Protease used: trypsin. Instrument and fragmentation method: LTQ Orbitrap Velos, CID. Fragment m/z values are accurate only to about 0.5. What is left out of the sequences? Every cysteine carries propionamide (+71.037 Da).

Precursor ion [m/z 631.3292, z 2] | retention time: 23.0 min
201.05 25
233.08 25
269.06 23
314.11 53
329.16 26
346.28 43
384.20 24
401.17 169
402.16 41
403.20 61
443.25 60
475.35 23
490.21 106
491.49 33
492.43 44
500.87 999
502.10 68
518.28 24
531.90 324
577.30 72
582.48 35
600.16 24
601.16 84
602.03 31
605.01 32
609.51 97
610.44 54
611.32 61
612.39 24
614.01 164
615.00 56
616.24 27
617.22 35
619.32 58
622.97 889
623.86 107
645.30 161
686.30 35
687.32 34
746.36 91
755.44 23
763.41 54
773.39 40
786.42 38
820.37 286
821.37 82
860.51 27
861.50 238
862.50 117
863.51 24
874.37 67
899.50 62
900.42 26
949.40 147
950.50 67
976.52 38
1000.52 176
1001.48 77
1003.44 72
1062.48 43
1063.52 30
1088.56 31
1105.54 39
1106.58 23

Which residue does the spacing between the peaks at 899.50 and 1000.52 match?
For a gap of 101.02, the match is threonine (T), with residue mass 101.05.

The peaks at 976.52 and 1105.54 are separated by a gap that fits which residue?
The gap is 129.02, which matches glutamate (E), residue mass 129.04.

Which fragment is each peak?
y8 at 861.50; y9 at 976.52; y10 at 1105.54; b3 at 401.17; b7 at 786.42; b8 at 899.50; b9 at 1000.52; b9 2+ at 500.87; y3-NH3 at 346.28; y7-NH3 at 773.39; y10-NH3 at 1088.56; b2-NH3 at 269.06; b3-NH3 at 384.20; b3 isotope at 402.16; y8 isotope at 862.50; b8 isotope at 900.42; b9 isotope at 1001.48; y10 isotope at 1106.58

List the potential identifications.
REDATNVLTSR 99%

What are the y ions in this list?
y8, y9 and y10.